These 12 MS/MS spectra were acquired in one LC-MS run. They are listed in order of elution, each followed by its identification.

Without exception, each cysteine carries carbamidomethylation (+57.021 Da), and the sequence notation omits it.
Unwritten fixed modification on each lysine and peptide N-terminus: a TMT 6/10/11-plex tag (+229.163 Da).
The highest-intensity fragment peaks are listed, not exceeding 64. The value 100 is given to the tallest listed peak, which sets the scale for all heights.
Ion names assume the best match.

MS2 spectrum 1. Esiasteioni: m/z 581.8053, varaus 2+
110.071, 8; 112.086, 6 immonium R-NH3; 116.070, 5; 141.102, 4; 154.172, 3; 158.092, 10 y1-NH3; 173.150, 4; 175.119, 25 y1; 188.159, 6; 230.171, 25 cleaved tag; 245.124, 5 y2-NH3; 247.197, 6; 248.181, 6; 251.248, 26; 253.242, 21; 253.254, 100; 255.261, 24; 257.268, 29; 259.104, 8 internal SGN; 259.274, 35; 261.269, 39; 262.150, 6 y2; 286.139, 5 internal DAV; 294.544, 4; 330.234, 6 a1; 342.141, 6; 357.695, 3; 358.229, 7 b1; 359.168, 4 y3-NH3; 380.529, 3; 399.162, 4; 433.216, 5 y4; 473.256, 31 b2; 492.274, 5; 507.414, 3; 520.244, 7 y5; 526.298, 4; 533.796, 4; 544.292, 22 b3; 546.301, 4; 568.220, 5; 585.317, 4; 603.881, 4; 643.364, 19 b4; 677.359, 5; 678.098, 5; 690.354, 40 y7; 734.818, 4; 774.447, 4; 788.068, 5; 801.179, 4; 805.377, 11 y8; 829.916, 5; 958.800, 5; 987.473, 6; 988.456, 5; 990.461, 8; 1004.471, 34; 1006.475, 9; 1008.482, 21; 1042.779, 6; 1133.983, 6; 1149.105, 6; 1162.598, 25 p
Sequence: QDAVSGNSR
Est. probability: 0.99
PTMs: only the fixed ones | Elemental formula: C43[13C]4H80N15[15N]O18

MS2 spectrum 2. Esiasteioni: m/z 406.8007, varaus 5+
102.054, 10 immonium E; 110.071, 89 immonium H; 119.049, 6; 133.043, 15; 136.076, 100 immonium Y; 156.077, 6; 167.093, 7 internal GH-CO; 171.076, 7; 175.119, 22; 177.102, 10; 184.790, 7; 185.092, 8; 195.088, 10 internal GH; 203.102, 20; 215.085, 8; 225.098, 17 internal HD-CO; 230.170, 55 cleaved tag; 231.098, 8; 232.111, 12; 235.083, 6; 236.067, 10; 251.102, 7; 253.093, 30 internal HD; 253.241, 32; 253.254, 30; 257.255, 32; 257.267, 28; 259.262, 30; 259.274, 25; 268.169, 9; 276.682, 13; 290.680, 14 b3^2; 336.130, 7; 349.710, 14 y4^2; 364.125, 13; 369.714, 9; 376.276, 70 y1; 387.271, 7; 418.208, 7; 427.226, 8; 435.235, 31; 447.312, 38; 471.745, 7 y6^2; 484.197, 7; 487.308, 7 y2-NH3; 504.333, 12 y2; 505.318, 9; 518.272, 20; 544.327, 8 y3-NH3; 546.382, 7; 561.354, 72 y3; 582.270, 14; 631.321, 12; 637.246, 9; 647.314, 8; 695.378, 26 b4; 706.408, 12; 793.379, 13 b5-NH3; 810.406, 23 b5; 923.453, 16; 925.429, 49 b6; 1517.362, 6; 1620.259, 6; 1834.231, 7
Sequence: RGHDDDYEDHGQK
Est. probability: 0.99
PTMs: only the fixed ones | Elemental formula: C79[13C]8H130N24[15N]2O30 | Source protein: Heterogeneous nuclear ribonucleoprotein K (MGAL_10B008791, A0A8B6C7U1) | Species: Mytilus galloprovincialis

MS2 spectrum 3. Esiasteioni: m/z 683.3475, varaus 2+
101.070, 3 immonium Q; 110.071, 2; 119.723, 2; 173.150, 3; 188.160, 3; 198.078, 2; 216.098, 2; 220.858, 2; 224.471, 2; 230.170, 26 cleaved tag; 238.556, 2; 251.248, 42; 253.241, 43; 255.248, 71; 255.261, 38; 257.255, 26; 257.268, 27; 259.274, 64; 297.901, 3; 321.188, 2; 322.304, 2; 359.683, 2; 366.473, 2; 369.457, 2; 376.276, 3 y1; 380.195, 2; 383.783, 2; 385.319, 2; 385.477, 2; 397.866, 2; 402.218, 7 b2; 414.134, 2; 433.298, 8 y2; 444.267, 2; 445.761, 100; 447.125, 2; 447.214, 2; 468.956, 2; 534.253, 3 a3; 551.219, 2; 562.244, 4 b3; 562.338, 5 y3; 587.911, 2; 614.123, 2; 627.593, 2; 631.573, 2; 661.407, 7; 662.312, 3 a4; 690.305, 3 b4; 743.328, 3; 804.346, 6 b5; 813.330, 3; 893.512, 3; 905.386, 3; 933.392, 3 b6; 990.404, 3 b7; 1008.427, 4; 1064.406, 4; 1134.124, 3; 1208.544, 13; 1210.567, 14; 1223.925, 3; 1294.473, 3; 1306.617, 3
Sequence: GDCQNEGK
Est. probability: 0.90
PTMs: only the fixed ones | Elemental formula: C49[13C]8H94N14[15N]2O20S | Source protein: Uncharacterized protein (MGAL_10B089383, A0A8B6CBR6) | Species: Mytilus galloprovincialis

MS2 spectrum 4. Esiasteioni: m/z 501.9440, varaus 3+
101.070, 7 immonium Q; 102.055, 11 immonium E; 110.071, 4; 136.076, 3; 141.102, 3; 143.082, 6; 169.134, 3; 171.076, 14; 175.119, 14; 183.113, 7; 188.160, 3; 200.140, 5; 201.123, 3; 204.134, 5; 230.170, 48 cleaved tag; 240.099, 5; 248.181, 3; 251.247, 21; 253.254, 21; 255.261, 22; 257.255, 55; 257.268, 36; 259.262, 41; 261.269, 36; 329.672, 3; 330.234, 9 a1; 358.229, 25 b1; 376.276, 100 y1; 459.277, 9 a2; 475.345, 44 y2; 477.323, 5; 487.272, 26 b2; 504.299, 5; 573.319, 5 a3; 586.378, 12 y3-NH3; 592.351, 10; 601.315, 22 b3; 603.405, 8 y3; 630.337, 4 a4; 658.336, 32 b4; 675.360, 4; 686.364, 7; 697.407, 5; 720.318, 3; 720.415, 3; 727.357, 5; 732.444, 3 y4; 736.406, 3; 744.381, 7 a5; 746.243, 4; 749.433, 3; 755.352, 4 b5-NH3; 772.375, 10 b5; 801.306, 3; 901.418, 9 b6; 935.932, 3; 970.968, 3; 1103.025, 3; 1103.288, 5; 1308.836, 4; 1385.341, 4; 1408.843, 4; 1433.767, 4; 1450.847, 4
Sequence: QENGNEQVK
Est. probability: 0.99
PTMs: only the fixed ones | Elemental formula: C57[13C]8H108N16[15N]2O22 | Source protein: Vitellinogen open beta-sheet domain-containing protein (MGAL_10B011716, A0A8B6HL13) | Species: Mytilus galloprovincialis

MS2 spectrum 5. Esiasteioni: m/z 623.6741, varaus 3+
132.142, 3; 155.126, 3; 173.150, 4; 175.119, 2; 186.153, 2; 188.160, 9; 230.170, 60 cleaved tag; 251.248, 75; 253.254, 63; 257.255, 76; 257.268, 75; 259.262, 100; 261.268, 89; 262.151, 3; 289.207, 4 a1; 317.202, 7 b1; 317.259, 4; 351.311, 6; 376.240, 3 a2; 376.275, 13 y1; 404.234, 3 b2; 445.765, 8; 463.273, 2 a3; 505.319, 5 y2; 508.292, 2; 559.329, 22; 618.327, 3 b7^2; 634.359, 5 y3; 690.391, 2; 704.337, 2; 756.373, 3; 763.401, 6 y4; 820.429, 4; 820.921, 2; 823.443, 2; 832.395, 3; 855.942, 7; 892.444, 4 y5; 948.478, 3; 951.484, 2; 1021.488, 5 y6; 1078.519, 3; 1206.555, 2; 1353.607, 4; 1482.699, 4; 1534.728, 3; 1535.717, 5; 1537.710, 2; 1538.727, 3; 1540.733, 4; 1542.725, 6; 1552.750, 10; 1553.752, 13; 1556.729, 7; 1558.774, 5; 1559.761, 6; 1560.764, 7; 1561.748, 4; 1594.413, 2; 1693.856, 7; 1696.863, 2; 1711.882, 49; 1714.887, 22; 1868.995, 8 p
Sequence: SSSKEEEEEK
Est. probability: 0.90
PTMs: only the fixed ones | Elemental formula: C70[13C]12H136N15[15N]3O30 | Source protein: dolichyl-diphosphooligosaccharide--protein glycotransferase (MGAL_10B040928, A0A8B6GD52) | Species: Mytilus galloprovincialis

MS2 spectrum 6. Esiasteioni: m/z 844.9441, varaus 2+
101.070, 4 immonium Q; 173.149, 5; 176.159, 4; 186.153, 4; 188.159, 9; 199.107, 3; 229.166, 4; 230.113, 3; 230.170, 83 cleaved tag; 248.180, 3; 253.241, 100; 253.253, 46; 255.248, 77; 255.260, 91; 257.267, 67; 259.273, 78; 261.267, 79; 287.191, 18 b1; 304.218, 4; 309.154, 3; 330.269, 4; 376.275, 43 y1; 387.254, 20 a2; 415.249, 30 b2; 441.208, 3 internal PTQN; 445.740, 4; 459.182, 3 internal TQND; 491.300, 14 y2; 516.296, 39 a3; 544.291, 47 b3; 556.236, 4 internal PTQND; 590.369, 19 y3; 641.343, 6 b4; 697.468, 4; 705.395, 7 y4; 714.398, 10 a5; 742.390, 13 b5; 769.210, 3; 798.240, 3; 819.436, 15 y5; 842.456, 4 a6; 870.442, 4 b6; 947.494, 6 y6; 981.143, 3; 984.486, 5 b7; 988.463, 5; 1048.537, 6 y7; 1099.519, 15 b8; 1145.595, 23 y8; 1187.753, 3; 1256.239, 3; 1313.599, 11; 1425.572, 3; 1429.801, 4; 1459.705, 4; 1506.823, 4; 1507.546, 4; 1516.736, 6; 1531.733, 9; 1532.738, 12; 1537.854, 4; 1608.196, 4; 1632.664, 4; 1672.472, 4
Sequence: GQEPTQNDVDK
Est. probability: 0.99
PTMs: only the fixed ones | Elemental formula: C65[13C]8H119N17[15N]2O26 | Source protein: Phosphonoacetaldehyde hydrolase (MGAL_10B010290, A0A8B6CX63) | Species: Mytilus galloprovincialis

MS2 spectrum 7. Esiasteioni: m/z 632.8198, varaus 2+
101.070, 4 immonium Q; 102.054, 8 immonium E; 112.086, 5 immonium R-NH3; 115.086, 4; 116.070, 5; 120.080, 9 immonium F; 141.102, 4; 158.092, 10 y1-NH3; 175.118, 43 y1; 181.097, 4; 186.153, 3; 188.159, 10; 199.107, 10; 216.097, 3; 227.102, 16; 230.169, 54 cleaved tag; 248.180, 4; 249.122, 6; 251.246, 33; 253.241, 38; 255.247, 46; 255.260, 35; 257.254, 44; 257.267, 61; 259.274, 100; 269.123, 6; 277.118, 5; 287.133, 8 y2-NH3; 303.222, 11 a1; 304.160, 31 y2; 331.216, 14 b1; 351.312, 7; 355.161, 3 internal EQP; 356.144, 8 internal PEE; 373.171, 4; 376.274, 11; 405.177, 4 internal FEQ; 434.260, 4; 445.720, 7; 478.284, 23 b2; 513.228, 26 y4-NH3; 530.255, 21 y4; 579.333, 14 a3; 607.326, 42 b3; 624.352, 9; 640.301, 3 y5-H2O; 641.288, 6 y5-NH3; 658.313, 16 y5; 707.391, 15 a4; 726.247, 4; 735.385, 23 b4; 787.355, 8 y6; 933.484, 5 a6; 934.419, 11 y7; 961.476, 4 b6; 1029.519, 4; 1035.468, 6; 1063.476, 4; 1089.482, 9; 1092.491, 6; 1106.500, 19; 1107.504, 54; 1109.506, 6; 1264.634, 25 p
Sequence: TFEQPEER
Est. probability: 0.99
PTMs: only the fixed ones | Elemental formula: C52[13C]4H86N13[15N]O19 | Source protein: GH18 domain-containing protein (MGAL_10B070135, A0A8B6HD15) | Species: Mytilus galloprovincialis

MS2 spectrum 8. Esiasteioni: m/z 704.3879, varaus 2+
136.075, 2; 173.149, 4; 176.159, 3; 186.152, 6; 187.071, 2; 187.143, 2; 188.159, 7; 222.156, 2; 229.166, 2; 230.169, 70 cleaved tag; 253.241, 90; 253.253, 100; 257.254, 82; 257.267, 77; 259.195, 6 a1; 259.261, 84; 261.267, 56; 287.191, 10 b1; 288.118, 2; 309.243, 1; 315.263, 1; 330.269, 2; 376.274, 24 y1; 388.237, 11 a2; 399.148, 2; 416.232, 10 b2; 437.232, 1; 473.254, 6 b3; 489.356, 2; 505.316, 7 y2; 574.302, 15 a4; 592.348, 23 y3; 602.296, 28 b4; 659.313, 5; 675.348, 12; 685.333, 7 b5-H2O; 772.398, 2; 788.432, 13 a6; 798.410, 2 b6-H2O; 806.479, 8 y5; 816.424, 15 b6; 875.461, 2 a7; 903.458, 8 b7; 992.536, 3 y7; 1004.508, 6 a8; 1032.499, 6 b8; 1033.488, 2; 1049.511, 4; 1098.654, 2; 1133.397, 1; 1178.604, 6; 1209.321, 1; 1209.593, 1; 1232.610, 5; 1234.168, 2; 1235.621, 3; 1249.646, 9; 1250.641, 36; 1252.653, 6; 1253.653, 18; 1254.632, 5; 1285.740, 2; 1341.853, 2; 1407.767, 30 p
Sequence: GEGETISEK
Est. probability: 0.99
PTMs: only the fixed ones | Elemental formula: C54[13C]8H104N12[15N]2O22 | Source protein: DnaJ homolog subfamily A member 2 (MGAL_10B049415, A0A8B6CJG7) | Species: Mytilus galloprovincialis

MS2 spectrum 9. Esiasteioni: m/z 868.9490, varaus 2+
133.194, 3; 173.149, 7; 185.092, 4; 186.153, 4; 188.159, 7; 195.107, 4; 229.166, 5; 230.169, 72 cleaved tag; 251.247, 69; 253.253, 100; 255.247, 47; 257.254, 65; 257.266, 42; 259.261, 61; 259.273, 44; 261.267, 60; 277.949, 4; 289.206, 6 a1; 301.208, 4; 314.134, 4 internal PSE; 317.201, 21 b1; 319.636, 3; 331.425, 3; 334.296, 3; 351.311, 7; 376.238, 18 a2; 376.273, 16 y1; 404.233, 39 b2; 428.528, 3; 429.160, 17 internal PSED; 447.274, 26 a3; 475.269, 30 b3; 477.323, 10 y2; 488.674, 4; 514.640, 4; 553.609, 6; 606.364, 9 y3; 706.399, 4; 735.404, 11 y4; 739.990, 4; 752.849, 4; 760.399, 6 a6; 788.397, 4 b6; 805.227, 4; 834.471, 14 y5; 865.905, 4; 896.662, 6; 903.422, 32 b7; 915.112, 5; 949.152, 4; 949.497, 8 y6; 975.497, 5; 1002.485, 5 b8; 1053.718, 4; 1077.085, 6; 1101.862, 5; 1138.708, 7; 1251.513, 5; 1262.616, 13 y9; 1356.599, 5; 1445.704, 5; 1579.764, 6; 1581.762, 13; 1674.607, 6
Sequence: SSAPSEDVEETK
Est. probability: 0.99
PTMs: only the fixed ones | Elemental formula: C67[13C]8H123N15[15N]2O29 | Source protein: DNA (cytosine-5)-methyltransferase (MGAL_10B039860, A0A8B6DX85) | Species: Mytilus galloprovincialis

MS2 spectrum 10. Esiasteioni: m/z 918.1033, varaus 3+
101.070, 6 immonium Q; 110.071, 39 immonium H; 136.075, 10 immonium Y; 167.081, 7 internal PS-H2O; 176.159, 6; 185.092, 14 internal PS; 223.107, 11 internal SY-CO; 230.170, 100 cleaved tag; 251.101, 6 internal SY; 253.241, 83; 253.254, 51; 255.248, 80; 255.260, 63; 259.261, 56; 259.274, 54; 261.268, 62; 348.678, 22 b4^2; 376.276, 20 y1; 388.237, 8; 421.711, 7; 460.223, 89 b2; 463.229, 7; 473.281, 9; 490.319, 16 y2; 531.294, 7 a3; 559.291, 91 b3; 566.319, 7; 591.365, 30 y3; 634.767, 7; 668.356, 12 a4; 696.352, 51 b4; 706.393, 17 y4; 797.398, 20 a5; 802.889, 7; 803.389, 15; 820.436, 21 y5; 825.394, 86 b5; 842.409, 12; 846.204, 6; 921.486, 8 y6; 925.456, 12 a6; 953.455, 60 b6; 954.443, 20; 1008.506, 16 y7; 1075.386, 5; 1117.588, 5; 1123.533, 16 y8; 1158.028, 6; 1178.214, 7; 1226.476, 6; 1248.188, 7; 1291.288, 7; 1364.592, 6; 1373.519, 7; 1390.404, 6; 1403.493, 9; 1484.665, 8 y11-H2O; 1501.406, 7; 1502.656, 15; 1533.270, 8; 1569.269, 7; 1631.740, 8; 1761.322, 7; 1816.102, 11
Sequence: DDVHEQPSISYEDSTNDTNK
Est. probability: 0.99
PTMs: only the fixed ones | Elemental formula: C109[13C]8H180N28[15N]2O46 | Source protein: C-type lectin domain-containing protein (MGAL_10B036601, A0A8B6CIV9) | Species: Mytilus galloprovincialis

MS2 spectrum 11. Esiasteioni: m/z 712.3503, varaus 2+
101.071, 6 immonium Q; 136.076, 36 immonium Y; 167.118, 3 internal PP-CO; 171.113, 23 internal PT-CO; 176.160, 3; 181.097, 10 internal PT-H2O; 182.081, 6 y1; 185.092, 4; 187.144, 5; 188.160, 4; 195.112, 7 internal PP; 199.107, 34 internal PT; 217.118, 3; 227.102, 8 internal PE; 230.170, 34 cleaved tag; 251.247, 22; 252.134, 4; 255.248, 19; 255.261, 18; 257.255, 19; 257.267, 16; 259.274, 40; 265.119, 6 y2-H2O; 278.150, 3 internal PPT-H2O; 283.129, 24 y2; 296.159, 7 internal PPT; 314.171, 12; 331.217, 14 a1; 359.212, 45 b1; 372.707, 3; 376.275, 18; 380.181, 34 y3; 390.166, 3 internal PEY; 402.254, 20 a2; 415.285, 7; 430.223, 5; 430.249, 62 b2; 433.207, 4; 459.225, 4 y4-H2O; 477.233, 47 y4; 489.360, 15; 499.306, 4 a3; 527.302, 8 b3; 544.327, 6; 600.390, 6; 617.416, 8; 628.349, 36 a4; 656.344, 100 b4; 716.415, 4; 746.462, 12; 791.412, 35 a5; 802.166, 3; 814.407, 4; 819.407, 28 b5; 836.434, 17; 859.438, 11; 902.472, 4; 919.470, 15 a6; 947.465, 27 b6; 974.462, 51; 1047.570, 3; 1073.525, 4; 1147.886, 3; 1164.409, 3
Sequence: EAPEYQPPTY
Est. probability: 0.99
PTMs: only the fixed ones | Elemental formula: C63[13C]4H95N12[15N]O21 | Source protein: Synaptogyrin (MGAL_10B020067, A0A8B6GEA7) | Species: Mytilus galloprovincialis

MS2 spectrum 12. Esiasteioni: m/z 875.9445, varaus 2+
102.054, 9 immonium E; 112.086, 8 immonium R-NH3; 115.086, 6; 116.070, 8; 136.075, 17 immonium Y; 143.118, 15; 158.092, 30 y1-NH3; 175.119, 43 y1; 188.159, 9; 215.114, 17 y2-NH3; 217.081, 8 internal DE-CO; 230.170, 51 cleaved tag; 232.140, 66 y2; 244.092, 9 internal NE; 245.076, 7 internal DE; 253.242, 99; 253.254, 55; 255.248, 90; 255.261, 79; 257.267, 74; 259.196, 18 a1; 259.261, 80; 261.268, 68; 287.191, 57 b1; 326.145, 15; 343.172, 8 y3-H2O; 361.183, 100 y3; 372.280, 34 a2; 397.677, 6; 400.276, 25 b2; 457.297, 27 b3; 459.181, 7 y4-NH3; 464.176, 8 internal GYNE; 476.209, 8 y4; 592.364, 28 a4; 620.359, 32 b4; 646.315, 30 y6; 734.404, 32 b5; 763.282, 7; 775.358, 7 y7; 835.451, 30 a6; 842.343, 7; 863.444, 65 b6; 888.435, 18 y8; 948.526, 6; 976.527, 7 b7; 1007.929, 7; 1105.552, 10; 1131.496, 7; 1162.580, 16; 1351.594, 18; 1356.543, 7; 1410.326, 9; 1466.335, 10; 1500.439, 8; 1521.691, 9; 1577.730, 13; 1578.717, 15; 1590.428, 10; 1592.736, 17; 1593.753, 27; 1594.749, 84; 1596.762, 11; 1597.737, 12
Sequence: GIGYNELEGLDEGR
Est. probability: 0.99
PTMs: only the fixed ones | Elemental formula: C72[13C]4H120N19[15N]O27 | Source protein: Cytosol aminopeptidase (MGAL_10B092340A, A0A8B6DRY9) | Species: Mytilus galloprovincialis

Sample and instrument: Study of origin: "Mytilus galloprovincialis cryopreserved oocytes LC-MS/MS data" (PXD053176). Sampled organism(s): Mytilus galloprovincialis. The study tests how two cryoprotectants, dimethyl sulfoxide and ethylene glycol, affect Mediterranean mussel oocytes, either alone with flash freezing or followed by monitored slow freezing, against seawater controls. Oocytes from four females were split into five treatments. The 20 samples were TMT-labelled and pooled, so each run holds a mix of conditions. Sample conditions: material: oocytes; multiplexed conditions: seawater control, DMSO 1.5 M, ethylene glycol 1.5 M, each cryoprotectant with flash freezing or monitored slow freezing; fraction: 1. The protease here was trypsin. Data acquired on LTQ Orbitrap Elite.